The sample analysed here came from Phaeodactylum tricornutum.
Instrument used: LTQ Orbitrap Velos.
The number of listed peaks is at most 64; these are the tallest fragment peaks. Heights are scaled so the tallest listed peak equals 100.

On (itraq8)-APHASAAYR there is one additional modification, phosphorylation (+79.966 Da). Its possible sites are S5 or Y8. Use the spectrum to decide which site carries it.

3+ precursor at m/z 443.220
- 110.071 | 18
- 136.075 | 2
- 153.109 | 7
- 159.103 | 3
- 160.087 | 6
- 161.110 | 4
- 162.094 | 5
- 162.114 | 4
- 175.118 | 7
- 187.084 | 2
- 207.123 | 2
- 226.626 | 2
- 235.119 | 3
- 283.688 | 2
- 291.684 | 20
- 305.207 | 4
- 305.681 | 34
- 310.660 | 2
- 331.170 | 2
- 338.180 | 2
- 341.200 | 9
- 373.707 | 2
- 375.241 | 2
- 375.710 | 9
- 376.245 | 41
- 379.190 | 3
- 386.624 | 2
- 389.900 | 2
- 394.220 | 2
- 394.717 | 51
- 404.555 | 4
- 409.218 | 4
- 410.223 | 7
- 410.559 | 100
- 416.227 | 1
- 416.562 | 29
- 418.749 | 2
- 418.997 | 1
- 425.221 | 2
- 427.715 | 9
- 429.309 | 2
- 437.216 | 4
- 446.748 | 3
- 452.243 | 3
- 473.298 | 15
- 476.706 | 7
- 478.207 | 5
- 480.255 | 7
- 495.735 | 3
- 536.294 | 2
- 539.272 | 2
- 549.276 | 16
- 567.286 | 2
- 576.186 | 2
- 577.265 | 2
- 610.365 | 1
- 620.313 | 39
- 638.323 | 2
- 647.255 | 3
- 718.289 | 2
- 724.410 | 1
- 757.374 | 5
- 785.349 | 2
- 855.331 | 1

Fits S5, not Y8: y3 at 409.218, y4 at 480.255 and b7^2+ at 495.735. The modification is placed on S5, which gives (itraq8)-APHAS(ph)AAYR.

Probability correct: 0.99
Labelled peaks: 110.071 = imm(H), 136.075 = imm(Y), 175.118 = y1, 207.123 = PH-CO internal, 235.119 = PH internal, 305.207 = whole tag, 305.681 = b3^2+, 310.660 = y6-H3PO4^2+, 338.180 = y2, 341.200 = b4^2+, 375.710 = b5-H3PO4^2+, 376.245 = b1, 379.190 = y7-H3PO4^2+, 409.218 = y3, 410.559 = prec-H3PO4^3+, 427.715 = y8-H3PO4^2+, 437.216 = prec-H2O^3+, 446.748 = b7-H3PO4^2+, 473.298 = b2, 476.706 = y8^2+, 480.255 = y4, 495.735 = b7^2+, 549.276 = y5-H3PO4, 577.265 = b8^2+, 610.365 = b3, 620.313 = y6-H3PO4, 647.255 = y5, 718.289 = y6, 757.374 = y7-H3PO4, 855.331 = y7